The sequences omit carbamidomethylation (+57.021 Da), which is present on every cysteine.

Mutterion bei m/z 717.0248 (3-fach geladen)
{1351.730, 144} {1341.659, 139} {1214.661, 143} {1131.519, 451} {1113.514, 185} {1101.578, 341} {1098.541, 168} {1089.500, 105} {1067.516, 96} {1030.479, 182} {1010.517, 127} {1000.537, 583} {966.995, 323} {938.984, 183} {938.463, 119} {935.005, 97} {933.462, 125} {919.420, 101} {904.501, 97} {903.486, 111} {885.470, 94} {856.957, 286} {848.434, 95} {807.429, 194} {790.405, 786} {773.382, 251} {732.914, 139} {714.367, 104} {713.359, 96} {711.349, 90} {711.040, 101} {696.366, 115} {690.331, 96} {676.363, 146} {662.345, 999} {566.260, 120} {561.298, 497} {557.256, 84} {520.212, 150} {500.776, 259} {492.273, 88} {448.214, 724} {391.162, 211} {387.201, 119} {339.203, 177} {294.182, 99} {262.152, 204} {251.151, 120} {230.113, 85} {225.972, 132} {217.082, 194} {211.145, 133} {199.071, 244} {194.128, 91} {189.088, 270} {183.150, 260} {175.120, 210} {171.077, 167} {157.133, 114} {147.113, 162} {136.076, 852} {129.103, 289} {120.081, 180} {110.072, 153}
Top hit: ESGYTM[+15.9949]IHLTPLQTLGESR (0.99)
Formula: C92H149N25O32S
Calculated monoisotopic mass: 2148.0521 Da
Precursor mass error: +0.2 ppm
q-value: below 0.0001
Neutral mass: 2148.053 Da
Order taken from the database: G3-Y4, T5-M6, G16-E17
Fragment matches:
175.120 y_1
262.152 y_2
448.214 y_4
561.298 y_5
662.345 y_6
790.405 y_7
903.486 y_8
1000.537 y_9
500.776 y_9^2+
1101.578 y_10
1214.661 y_11
1351.730 y_12
676.363 y_12^2+
732.914 y_13^2+
856.957 y_15^2+
966.995 y_17^2+
1010.517 y_18^2+
217.082 b_2
773.382 y_7-NH3
387.201 y_7-NH3^2+
885.470 y_8-H2O
848.434 y_15-NH3^2+
199.071 b_2-H2O
520.212 b_5-H2O
1030.479 b_9-H2O
1131.519 b_10-H2O
566.260 b_10-H2O^2+
1341.659 b_12-H2O
189.088 a_2
711.349 prec-NH3^3+
183.150 internal PL-CO
211.145 internal PL
230.113 internal QT
251.151 internal IH
339.203 internal PLQ
110.072 immonium H
136.076 immonium Y

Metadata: The sample derives from Scophthalmus maximus. Recorded for this sample: material: liver lipid droplets; time: 48 hours post-injection; treatment: PBS injection (control). Cleaved with trypsin. Setup: Q Exactive HF, HCD.